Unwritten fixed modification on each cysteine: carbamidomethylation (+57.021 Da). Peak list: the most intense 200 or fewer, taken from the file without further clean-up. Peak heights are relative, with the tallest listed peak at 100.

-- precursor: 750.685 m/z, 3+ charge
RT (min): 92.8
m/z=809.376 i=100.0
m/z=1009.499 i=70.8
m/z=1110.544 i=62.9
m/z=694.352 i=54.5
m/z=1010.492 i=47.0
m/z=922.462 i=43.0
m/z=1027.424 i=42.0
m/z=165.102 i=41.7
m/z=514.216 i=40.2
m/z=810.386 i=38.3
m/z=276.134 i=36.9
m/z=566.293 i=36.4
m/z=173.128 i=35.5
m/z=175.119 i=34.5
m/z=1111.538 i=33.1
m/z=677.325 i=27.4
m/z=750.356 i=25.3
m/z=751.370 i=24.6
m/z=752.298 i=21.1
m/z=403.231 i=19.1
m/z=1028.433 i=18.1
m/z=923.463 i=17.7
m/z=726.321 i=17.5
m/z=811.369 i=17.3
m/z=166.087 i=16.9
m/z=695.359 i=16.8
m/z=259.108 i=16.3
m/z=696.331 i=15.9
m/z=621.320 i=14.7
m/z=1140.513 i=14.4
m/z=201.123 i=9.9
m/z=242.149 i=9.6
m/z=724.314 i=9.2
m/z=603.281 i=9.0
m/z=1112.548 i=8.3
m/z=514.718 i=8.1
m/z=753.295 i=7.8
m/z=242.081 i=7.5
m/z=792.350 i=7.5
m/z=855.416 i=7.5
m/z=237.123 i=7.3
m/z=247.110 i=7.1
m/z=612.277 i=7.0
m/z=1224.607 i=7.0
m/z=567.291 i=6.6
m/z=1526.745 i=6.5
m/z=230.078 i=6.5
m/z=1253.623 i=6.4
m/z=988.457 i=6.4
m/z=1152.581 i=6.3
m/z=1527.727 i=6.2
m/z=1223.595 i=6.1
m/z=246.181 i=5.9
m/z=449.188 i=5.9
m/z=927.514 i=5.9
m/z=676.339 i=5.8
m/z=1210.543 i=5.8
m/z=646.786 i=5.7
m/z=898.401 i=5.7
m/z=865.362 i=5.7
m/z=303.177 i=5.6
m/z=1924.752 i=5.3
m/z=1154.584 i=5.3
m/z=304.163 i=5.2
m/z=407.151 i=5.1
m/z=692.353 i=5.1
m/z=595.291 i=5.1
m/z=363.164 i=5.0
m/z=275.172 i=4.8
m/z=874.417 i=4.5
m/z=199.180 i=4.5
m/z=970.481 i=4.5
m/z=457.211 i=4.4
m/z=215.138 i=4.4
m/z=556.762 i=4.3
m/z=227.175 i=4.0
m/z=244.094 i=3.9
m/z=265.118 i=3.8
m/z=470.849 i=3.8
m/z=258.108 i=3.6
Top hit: FQSSHHSTDITSLDQYVER
Confidence: 99%
Also possible: none close
Matched intensity: 62%
Bonds covered: 13 of 18
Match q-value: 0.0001
Species: Mus musculus
Observed mass: 2249.033 Da
Order not fixed by the main ion series: F1-Q2, S4-H6, S7-D9
Fragment annotation: 809.376 -> y6 | 1009.499 -> y8 | 1110.544 -> y9 | 694.352 -> y5 | 922.462 -> y7 | 1027.424 -> b9 | 514.216 -> b9^2 | 810.386 -> y6 13C | 276.134 -> b2 | 566.293 -> y4 | 173.128 -> SL-CO internal | 175.119 -> y1 | 677.325 -> y5-NH3 | 403.231 -> y3 | 1028.433 -> b9 13C | 923.463 -> y7 13C | 695.359 -> y5 13C | 259.108 -> b2-NH3 | 1140.513 -> b10 | 201.123 -> SL internal | 724.314 -> b6 | 514.718 -> b9^2 13C | 792.350 -> y6-NH3 | 612.277 -> b11-H2O^2 | 567.291 -> y4 13C | 1526.745 -> y13 | 449.188 -> SSHH internal | 676.339 -> y5-H2O | 304.163 -> y2 | 363.164 -> b3 | 215.138 -> IT internal | 244.094 -> DQ internal

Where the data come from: Sample organism: Mus musculus. Experimental condition: material: whole brain lysate immunoprecipitate; treatment: anti-Gαo IP, GDP; dose: 100 µM nucleotide; extract: gel plug in-gel tryptic digest. Proteolysis: trypsin. MS instrument: Q Exactive Plus | fragmentation: HCD.